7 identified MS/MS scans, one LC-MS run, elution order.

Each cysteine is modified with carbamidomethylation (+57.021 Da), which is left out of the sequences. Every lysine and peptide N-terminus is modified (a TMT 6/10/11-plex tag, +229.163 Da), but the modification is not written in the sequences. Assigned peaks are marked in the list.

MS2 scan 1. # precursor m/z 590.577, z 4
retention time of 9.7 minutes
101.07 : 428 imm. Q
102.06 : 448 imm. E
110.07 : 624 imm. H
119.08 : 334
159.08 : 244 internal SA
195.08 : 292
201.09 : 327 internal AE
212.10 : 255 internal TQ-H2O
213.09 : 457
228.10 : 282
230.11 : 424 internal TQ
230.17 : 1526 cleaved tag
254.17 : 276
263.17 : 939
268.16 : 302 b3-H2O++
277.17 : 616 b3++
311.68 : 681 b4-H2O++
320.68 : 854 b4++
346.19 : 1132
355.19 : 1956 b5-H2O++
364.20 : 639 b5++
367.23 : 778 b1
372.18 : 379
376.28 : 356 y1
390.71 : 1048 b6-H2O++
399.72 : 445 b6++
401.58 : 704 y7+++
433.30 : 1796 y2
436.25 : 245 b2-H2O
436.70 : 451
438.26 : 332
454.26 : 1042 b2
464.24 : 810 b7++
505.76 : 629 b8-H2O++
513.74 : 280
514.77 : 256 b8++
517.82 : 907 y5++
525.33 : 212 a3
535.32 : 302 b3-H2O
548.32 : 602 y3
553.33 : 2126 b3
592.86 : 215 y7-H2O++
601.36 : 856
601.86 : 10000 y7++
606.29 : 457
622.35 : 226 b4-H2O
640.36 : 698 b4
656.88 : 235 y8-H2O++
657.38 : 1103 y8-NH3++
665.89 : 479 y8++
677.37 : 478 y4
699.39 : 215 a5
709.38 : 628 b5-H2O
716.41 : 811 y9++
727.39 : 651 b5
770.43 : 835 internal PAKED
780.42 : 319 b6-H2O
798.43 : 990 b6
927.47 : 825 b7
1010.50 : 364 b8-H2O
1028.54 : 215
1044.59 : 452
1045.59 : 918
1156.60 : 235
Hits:
1) HSVSSAETQPAKEDGK with an M+1 precursor, probability 0.99

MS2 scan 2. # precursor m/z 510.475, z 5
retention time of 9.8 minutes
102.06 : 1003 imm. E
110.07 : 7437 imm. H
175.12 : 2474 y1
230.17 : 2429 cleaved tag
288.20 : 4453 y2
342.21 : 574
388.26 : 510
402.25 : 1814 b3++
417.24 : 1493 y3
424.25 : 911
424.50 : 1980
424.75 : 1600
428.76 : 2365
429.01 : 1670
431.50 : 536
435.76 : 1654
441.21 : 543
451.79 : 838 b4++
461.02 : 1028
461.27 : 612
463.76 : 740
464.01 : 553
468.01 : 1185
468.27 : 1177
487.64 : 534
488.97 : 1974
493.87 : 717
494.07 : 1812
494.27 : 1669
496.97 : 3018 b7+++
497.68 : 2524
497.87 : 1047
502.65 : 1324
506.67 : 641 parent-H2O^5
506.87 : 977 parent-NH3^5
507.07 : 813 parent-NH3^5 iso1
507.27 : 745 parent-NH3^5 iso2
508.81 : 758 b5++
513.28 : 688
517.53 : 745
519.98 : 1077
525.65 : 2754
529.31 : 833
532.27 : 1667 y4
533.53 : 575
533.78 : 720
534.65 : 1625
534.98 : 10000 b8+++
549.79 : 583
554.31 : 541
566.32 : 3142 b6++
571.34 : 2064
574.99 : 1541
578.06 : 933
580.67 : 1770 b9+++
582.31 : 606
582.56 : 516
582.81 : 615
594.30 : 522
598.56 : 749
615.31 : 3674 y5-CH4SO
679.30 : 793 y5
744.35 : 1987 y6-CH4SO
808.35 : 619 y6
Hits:
1) KSEVNDKNHEM(ox)DEIR with an M+1 precursor, probability 0.99

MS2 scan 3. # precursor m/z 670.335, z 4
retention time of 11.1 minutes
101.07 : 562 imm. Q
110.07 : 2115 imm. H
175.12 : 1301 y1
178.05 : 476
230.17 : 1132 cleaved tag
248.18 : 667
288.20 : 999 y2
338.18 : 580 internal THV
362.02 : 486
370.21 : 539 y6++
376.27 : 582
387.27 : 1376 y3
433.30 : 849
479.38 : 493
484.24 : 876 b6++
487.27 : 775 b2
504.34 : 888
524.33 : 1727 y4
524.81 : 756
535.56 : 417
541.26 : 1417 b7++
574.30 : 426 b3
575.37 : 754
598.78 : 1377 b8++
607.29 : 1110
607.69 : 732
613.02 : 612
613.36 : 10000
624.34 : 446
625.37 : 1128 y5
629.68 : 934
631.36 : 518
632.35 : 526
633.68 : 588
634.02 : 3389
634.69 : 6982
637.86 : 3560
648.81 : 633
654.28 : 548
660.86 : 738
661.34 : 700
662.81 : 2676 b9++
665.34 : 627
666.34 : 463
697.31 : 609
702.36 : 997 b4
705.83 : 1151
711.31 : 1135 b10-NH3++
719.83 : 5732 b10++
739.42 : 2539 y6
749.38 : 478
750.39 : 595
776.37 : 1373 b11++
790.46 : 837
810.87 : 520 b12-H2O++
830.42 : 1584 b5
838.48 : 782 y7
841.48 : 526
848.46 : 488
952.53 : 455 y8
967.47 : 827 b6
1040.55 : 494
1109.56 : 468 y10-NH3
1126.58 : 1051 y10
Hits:
1) QESQQHNDQNISSNVNTHVIR with an M+1 precursor, probability 0.98

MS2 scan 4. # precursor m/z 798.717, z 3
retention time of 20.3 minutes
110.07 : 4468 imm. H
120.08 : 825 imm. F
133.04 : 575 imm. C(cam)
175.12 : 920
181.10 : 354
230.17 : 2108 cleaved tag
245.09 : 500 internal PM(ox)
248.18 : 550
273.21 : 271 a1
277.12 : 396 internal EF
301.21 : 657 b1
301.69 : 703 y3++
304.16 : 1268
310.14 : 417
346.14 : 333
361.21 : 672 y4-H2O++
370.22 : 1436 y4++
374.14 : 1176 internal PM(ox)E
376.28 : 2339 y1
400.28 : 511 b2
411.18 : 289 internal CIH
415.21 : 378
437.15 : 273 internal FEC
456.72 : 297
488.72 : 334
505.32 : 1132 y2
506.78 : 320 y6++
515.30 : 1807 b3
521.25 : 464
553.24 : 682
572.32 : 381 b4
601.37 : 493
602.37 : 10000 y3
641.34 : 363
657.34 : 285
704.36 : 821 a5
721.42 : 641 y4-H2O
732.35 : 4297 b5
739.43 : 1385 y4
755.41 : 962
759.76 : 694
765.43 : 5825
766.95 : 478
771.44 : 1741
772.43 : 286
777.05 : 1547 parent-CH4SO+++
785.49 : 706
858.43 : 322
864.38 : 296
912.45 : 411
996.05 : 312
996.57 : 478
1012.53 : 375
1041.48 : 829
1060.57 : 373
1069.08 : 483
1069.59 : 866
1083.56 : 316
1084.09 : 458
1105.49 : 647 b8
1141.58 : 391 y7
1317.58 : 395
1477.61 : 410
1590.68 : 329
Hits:
1) AVDGCPM(ox)EFECIHPEK with an M+1 precursor, probability 0.98

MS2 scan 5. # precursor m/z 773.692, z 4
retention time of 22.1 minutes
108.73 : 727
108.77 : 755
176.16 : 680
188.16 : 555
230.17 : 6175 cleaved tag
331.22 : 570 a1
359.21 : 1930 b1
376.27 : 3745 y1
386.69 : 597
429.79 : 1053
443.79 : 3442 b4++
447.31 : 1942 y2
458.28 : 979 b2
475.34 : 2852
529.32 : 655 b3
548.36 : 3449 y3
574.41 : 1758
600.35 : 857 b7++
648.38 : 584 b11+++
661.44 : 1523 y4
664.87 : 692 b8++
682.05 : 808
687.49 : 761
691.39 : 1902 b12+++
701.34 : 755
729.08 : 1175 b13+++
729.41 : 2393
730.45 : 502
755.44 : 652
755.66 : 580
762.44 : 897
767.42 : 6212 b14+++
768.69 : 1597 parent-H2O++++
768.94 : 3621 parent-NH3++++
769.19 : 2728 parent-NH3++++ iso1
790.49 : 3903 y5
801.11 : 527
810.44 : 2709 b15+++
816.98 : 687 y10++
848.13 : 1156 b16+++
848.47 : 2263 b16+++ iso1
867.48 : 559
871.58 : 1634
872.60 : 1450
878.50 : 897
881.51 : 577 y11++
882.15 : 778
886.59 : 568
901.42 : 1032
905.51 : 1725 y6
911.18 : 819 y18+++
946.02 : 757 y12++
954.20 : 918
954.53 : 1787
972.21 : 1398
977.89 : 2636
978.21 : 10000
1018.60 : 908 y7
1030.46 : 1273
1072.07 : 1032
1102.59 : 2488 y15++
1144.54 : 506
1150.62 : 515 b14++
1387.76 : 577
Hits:
1) EVAKPSEEEQKELDEITAK with an M+2 precursor, probability 0.99

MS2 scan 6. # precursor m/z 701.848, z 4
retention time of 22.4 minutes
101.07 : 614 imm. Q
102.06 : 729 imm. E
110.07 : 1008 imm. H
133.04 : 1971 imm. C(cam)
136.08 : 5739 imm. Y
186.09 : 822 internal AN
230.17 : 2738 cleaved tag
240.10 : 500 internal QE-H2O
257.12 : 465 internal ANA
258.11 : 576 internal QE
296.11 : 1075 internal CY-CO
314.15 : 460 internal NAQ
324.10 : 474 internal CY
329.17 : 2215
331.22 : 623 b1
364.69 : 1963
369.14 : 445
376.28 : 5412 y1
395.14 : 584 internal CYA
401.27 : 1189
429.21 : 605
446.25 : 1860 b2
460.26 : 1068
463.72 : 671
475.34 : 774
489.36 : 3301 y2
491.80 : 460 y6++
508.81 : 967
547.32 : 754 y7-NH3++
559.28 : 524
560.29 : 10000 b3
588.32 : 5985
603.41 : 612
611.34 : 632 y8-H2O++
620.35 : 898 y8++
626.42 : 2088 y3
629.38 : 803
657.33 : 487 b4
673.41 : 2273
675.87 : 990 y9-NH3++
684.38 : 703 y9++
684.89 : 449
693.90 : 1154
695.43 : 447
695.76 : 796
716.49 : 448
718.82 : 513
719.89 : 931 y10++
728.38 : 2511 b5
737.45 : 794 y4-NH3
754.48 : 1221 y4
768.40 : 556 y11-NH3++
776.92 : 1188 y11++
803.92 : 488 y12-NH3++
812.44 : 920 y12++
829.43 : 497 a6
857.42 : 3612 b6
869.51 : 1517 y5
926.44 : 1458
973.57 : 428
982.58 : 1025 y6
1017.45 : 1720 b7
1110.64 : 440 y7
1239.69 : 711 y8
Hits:
1) TDNPAECYANAQEQLN(deam)QHIK with an M+1 precursor, probability 0.90

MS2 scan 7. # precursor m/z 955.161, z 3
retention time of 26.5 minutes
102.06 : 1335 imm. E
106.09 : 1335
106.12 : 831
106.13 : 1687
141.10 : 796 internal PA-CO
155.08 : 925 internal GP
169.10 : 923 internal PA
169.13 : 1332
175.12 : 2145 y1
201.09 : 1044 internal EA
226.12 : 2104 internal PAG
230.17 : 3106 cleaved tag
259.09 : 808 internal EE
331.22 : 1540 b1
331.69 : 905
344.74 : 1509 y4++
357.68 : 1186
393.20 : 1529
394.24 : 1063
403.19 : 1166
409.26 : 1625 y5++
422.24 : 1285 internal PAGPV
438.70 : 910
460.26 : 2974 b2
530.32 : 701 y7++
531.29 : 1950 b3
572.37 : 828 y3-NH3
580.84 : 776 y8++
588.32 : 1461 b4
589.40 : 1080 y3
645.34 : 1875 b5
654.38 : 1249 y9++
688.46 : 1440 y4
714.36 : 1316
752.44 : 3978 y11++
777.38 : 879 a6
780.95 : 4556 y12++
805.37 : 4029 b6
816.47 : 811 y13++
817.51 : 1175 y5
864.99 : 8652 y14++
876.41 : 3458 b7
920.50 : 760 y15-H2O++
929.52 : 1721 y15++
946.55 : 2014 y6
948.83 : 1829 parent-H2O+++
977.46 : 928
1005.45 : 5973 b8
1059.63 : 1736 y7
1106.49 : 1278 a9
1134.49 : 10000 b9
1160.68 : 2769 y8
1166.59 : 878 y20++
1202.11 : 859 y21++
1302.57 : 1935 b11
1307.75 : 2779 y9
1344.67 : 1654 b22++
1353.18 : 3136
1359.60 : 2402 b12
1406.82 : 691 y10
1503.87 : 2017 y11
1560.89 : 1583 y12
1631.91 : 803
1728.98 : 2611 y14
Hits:
1) TEAGGCAEEPAGPVFTLEEVGKR with an M+1 precursor, probability 0.99

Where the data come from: The sample was obtained from Gallus gallus. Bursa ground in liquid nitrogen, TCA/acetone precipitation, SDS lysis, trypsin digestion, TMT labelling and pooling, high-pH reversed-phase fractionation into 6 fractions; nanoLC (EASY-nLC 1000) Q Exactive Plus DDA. Recorded for this sample: strain: specific-pathogen-free chicken; material: bursa of Fabricius; fraction: 5. The sample was digested using trypsin. MS instrument: Q Exactive Plus | fragmentation: HCD.